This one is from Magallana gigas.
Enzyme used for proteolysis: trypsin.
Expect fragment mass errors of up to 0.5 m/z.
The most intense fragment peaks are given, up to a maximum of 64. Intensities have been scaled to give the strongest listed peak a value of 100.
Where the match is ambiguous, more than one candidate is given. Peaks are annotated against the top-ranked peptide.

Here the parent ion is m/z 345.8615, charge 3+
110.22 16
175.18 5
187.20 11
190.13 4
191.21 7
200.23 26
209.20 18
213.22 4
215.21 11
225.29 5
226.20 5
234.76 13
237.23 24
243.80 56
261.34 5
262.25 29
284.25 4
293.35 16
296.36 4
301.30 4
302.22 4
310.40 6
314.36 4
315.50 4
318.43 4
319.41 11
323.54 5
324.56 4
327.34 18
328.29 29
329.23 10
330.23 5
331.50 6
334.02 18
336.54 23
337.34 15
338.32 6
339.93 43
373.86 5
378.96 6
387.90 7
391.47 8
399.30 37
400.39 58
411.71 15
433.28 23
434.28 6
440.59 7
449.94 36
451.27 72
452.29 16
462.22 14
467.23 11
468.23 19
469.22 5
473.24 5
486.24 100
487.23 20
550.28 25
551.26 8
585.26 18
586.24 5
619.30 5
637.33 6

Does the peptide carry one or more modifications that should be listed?
Nope.

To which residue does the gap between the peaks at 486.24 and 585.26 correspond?
They sit 99.02 apart, and that matches valine (V) (residue mass 99.07).

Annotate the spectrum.
175.18  y1
262.25  y2
399.30  y3
200.23  y3 2+
486.24  y4
243.80  y4 2+
585.26  y5
293.35  y5 2+
400.39  y7 2+
449.94  y8 2+
237.23  b2
451.27  b4
226.20  b4 2+
550.28  b5
637.33  b6
319.41  b6 2+
387.90  b7 2+
433.28  b4-H2O
209.20  a2
339.93  p-H2O 3+
434.28  b4-H2O iso1
452.29  b4 iso1
487.23  y4 iso1
551.26  b5 iso1
586.24  y5 iso1

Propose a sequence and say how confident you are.
1. HVTLVSHSR (99%)

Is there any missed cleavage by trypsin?
Missed sites: 0.

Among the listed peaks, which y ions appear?
y1, y2, y3, y4, y5, y7 and y8.

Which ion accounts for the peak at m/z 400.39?
m/z 400.39 is identified as y7 2+, representing the last 7 residues (TLVSHSR), charge 2+.

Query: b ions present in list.
b2, b4, b5, b6 and b7.